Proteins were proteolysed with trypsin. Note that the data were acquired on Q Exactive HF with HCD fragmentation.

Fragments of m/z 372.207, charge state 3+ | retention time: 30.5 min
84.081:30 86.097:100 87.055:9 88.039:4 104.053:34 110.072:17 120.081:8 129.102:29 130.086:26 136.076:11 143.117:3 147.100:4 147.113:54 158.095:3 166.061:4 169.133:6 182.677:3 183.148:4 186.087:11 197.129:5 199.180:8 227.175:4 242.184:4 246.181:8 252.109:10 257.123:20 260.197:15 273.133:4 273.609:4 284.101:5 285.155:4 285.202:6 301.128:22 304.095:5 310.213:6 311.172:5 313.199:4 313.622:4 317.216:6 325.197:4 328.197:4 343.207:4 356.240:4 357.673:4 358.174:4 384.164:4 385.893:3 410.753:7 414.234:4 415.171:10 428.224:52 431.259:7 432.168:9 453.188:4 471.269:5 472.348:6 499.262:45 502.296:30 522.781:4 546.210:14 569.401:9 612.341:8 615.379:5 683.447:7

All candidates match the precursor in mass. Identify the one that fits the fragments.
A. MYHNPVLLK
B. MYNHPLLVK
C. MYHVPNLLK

Final answer: A, MYHNPVLLK.

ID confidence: 0.99
Annotation:
ion	m/z
y1	147.113
y2	260.197
y4	472.348
y5	569.401
y5++	285.202
y6	683.447
y7++	410.753
b3	432.168
b4	546.210
b4++	273.609
y1-H2O	129.102
y1-NH3	130.086
y2-H2O	242.184
b5-NH3++	313.622
int. PV-CO	169.133
int. PV	197.129
int. LL-CO	199.180
int. LL	227.175
int. HN	252.109
int. YH-CO	273.133
int. YH	301.128
int. PVL	310.213
int. NPV	311.172
int. YHN	415.171
immonium K-NH3	84.081
immonium L/I	86.097
immonium N	87.055
immonium M	104.053
immonium H	110.072
immonium Y	136.076